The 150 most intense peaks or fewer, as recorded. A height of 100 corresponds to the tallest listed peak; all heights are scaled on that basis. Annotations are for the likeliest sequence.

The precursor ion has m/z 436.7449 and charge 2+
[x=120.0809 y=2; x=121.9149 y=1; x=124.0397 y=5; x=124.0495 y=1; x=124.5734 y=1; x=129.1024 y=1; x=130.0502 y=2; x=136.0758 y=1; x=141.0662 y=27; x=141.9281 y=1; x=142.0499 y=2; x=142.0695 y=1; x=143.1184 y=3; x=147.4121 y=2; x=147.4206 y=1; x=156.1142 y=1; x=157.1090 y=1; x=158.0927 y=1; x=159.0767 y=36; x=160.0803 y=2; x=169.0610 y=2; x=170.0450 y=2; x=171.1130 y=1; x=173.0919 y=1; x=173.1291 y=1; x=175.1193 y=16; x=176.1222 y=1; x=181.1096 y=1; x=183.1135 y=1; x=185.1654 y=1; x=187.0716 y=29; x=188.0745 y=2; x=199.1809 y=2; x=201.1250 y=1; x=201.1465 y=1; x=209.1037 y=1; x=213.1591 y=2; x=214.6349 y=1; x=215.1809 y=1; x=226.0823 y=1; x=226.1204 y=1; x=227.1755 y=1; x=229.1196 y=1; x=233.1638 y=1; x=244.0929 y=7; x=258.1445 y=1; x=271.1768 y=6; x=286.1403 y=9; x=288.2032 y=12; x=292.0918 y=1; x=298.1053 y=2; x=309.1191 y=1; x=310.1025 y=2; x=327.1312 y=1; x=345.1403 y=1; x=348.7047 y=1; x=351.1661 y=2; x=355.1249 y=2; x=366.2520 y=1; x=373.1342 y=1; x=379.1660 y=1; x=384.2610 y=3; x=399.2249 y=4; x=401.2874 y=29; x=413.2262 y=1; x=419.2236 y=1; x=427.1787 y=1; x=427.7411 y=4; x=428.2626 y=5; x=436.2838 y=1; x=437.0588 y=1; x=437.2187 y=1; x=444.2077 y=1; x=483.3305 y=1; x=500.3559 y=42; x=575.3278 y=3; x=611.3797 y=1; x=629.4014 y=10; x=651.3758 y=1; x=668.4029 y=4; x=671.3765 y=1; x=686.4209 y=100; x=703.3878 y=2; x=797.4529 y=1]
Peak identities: 175.1193 y1, 288.2032 y2, 401.2874 y3, 500.3559 y4, 629.4014 y5, 686.4209 y6, 187.0716 b2, 244.0929 b3, 373.1342 b4, 157.1090 y1-H2O, 158.0927 y1-NH3, 271.1768 y2-NH3, 384.2610 y3-NH3, 483.3305 y4-NH3, 668.4029 y6-H2O, 797.4529 y7-H2O, 169.0610 b2-H2O, 226.0823 b3-H2O, 355.1249 b4-H2O, 159.0767 a2, 345.1403 a4, 427.7411 precursor-H2O^2, 185.1654 VL-CO internal, 199.1809 LI-CO internal, 201.1250 EV-CO internal, 213.1591 VL internal, 227.1755 LI internal, 229.1196 EV internal, 286.1403 GEV internal, 399.2249 GEVL internal, 160.0803 a2 13C, 176.1222 y1 13C, 188.0745 b2 13C
Candidates, best first:
1) GEGEVLIR (prob. 0.99)
Theoretical neutral mass: 871.4763 Da | Precursor mass error: -1.2 ppm | Termini: one end was not made by the enzyme | Residues whose order the peaks leave open: G1-E2

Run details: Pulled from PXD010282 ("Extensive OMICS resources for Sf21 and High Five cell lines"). Species listed for the study: Spodoptera frugiperda and Trichoplusia ni. Experimental condition: strain: High Five; material: cells; extract: tryptic peptides, high pH reversed-phase prefractionated; method: MaxQuant Andromeda peak list, HCD FTMS. The protease used was trypsin. The software merged each recognised isotope cluster into one peak at charge 1.